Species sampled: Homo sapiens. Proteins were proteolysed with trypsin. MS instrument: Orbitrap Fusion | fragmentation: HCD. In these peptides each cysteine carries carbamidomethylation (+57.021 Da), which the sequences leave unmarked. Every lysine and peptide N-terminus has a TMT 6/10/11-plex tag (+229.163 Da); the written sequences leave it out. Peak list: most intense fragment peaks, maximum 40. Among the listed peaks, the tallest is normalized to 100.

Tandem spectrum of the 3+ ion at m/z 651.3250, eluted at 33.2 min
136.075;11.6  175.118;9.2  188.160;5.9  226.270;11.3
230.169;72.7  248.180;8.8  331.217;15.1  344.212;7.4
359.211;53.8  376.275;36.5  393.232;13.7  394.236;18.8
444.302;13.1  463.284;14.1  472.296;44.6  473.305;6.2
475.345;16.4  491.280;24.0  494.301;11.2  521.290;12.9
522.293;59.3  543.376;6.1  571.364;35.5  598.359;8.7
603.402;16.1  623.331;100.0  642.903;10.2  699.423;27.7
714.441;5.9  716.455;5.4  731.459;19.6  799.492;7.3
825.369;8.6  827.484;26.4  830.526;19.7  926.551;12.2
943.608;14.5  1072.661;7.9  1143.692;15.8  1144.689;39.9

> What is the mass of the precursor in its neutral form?
M = (m/z − 1.00728) × 3 = 1950.953 Da.

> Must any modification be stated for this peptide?
None.

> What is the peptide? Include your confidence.
ELVQQYHQFQCSR (99%)

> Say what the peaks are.
230.17 [intact tag] | 359.21 [b1] | 472.30 [b2] | 571.36 [b3] | 699.42 [b4] | 827.48 [b5] | 331.22 [a1] | 444.30 [a2] | 136.08 [imm(Y)] | 175.12 [y1] | 825.37 [y6] | 543.38 [a3]

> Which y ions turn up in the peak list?
y1 and y6.

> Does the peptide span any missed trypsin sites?
It has none.

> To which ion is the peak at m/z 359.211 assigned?
You are looking at b1 at m/z 359.211, which corresponds to the first residue (E), charge 1+.

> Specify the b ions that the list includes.
b1, b2, b3, b4 and b5.